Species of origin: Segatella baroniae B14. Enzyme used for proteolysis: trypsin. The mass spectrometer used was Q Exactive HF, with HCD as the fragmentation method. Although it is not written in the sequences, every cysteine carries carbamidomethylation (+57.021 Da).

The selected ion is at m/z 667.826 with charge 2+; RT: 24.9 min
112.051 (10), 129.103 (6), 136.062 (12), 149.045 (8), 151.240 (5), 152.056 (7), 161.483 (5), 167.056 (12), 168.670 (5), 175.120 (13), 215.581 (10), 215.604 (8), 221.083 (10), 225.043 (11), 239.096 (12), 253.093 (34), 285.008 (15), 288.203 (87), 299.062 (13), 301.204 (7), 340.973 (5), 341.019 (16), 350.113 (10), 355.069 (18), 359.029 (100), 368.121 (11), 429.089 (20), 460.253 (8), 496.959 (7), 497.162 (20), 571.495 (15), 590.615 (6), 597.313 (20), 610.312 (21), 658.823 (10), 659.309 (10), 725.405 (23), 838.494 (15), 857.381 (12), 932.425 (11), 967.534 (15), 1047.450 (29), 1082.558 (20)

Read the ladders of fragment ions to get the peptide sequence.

For precursor m/z 667.826 and charge 2+: neutral mass 1333.637 Da.

y-ion series, C-terminus onward, starting at 19.018 (water plus a proton):
y1 175.120: +156.102 = R
y2 288.203: +113.083 = L/I
y4 460.253: +172.050 = a gap consistent with D + G
y5 597.313: +137.060 = H
y6 725.405: +128.092 = K
y7 838.494: +113.089 = L/I
y8 967.534: +129.040 = E
y9 1082.558: +115.024 = D
How far from the last y ion to MH+? 252.09 = a gap consistent with D + H

Series: b; read from: N-terminus; start: a proton (1.007):
b2 253.093: +252.086 = a gap consistent with D + H
b3 368.121: +115.028 = D
b4 497.162: +129.041 = E
b? 932.425: +435.263 = a stretch that the mass alone does not identify
b? 1047.450: +115.025 = D
What remains between the final b ion and the whole peptide (MH+, less water)? 269.18 = a gap consistent with L/I + R

Between the cleavages of b 932.425 and y 460.253, by the precursor mass: 57.03 = G

Combined: <gap 252.086>DELKHGDLR. These steps give only the mass of each gap. Each L may be isoleucine.

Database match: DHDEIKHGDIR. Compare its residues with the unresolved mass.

252.086 = DH (calculated 252.086)
The whole peptide comes to 1333.637 Da, against 1333.637 measured.

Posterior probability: 99%
Fragment annotation:
ion	m/z
y2	288.203
b2	253.093
b9	1047.450
y6	725.405
y10++	610.312
b4	497.162
y9	1082.558
y5	597.313
y7	838.494
y8	967.534
y1	175.120
b7-H2O	857.381
b8	932.425
b3	368.121
precursor-NH3++	659.309
precursor-H2O++	658.823
b3-H2O	350.113
y4	460.253